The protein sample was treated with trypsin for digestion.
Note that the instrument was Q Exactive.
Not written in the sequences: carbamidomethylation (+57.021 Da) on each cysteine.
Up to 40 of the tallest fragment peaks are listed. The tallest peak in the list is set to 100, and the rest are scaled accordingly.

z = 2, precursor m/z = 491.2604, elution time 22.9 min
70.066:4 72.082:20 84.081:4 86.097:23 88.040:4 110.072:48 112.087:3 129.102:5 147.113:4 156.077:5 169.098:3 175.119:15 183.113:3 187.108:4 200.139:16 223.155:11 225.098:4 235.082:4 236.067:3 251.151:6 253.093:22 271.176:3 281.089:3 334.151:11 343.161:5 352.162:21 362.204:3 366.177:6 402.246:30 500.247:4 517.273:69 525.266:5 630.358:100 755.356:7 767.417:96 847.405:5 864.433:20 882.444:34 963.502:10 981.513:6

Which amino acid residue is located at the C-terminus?
Arginine, written R.

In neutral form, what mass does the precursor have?
980.506 Da, obtained as 2 × (m/z − 1.00728).

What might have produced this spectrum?
VDHIDNIR, near certain

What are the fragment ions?
72.082 -> imm. V, 86.097 -> imm. L/I, 88.040 -> imm. D, 110.072 -> imm. H, 112.087 -> imm. R-NH3, 175.119 -> y1, 187.108 -> a2, 223.155 -> int. HI-CO, 225.098 -> int. DH-CO, 251.151 -> int. HI, 253.093 -> int. DH, 271.176 -> y2-NH3, 334.151 -> b3-H2O, 343.161 -> int. IDN, 352.162 -> b3, 366.177 -> int. DHI, 402.246 -> y3, 500.247 -> y4-NH3, 517.273 -> y4, 630.358 -> y5, 767.417 -> y6, 864.433 -> y7-H2O, 882.444 -> y7, 981.513 -> p

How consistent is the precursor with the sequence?
Calculated m/z 491.2592 implies an error of +2.3 ppm.

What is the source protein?
P83100 family protein (TPHV1_40016, A0A0B7GVL0, Treponema phagedenis), residues 101 to 108 (shared; other genes: 1).

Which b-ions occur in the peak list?
b3.